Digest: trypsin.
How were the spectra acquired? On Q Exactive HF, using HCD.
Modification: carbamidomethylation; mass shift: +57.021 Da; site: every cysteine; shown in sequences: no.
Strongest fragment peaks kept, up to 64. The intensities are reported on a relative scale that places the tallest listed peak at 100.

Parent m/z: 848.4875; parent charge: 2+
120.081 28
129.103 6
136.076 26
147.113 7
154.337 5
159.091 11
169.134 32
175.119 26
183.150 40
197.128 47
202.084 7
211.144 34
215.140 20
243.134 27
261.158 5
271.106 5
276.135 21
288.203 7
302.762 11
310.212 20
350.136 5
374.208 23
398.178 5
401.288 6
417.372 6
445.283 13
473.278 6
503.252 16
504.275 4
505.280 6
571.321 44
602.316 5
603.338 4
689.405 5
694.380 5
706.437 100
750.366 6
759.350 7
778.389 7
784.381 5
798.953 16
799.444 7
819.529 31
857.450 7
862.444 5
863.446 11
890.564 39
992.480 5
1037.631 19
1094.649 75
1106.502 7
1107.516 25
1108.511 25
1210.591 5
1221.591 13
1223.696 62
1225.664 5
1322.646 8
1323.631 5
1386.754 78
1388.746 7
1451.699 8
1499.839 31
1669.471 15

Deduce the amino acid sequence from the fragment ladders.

With m/z 848.4875 and charge 2+, the precursor has a neutral mass of 1694.960 Da.

y series, reading in from the C-terminus, initial value water plus a proton (19.018):
y1 175.119: +156.101 = R
y2 288.203: +113.084 = L/I
y3 401.288: +113.085 = L/I
y 706.437: +305.149 = a gap (residues unknown)
y 819.529: +113.092 = L/I
y 890.564: +71.035 = A
y 1037.631: +147.067 = F
y 1094.649: +57.018 = G
y 1223.696: +129.047 = E
y 1386.754: +163.058 = Y
y 1499.839: +113.085 = L/I
Taking the last y ion from MH+ leaves 196.13 = possibly P + V

Beginning at a proton (1.007), read the b ions from the N-terminus:
b2 197.128: +196.121 = possibly P + V
b3 310.212: +113.084 = L/I
b4 473.278: +163.066 = Y
b5 602.316: +129.038 = E

From these steps alone: [196.121]LYEGFAL[305.149]LLR. L stands for leucine or isoleucine, which have the same mass.

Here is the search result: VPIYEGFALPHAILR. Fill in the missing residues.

196.121 = VP (calculated 196.121)
305.149 = PHA (calculated 305.149)
Its calculated mass is 1694.951 Da, and the precursor gives 1694.960.

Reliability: 99%
Ion assignments: 120.081: Imm-F, 136.076: Imm-Y, 169.134: a_2, 175.119: y_1, 183.150: int PI-CO, 197.128: b_2, 211.144: int PI, 276.135: int GFA, 288.203: y_2, 310.212: b_3, 350.136: int YEG, 374.208: int PIY, 401.288: y_3, 445.283: a_4, 473.278: b_4, 503.252: int PIYE, 602.316: b_5, 603.338: y_11-H2O++, 689.405: y_6-NH3, 706.437: y_6, 798.953: y_14++, 819.529: y_7, 890.564: y_8, 1037.631: y_9, 1094.649: y_10, 1223.696: y_11, 1386.754: y_12, 1499.839: y_13